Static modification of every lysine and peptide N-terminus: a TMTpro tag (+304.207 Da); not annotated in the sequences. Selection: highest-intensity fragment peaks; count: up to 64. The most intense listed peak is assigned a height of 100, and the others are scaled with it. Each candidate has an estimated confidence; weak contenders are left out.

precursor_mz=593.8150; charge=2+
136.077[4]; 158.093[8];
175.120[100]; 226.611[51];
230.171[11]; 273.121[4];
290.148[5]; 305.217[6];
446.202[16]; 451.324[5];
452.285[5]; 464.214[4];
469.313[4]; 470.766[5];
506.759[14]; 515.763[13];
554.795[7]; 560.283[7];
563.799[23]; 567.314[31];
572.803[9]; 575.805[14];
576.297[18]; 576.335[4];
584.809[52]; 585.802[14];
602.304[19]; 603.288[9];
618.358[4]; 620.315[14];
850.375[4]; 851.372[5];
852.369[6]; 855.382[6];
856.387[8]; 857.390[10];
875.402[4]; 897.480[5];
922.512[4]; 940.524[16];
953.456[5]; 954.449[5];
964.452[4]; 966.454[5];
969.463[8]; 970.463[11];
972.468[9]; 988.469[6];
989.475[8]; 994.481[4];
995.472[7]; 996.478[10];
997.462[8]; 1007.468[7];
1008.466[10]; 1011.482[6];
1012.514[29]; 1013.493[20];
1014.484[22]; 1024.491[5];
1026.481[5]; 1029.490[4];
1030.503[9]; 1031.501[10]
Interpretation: FDSSRDR
How sure: 80%
Runners-up: another sequence or form (prob. 20%)
Explained peaks:
136.077[4] = ?; 158.093[8] = y1-17;
175.120[100] = y1; 226.611[51] = ?;
230.171[11] = ?; 273.121[4] = y2-17;
290.148[5] = y2; 305.217[6] = cleaved tag;
446.202[16] = internal DSSR; 451.324[5] = ?;
452.285[5] = b1; 464.214[4] = ?;
469.313[4] = ?; 470.766[5] = ?;
506.759[14] = b6(2+); 515.763[13] = ?;
554.795[7] = ?; 560.283[7] = ?;
563.799[23] = ?; 567.314[31] = b2;
572.803[9] = ?; 575.805[14] = ?;
576.297[18] = ?; 576.335[4] = ?;
584.809[52] = precursor-18(2+); 585.802[14] = ?;
602.304[19] = y5-18; 603.288[9] = y5-17;
618.358[4] = ?; 620.315[14] = y5;
850.375[4] = ?; 851.372[5] = ?;
852.369[6] = ?; 855.382[6] = ?;
856.387[8] = ?; 857.390[10] = ?;
875.402[4] = ?; 897.480[5] = b5;
922.512[4] = ?; 940.524[16] = ?;
953.456[5] = ?; 954.449[5] = ?;
964.452[4] = ?; 966.454[5] = ?;
969.463[8] = ?; 970.463[11] = ?;
972.468[9] = ?; 988.469[6] = ?;
989.475[8] = ?; 994.481[4] = ?;
995.472[7] = ?; 996.478[10] = ?;
997.462[8] = ?; 1007.468[7] = ?;
1008.466[10] = ?; 1011.482[6] = ?;
1012.514[29] = b6; 1013.493[20] = ?;
1014.484[22] = ?; 1024.491[5] = ?;
1026.481[5] = ?; 1029.490[4] = ?;
1030.503[9] = ?; 1031.501[10] = ?

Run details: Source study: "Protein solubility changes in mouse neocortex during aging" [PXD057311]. Taxonomy: Mus musculus. For digestion, trypsin was used. Peptides were fragmented with HCD and the spectra were recorded on Orbitrap Exploris 480.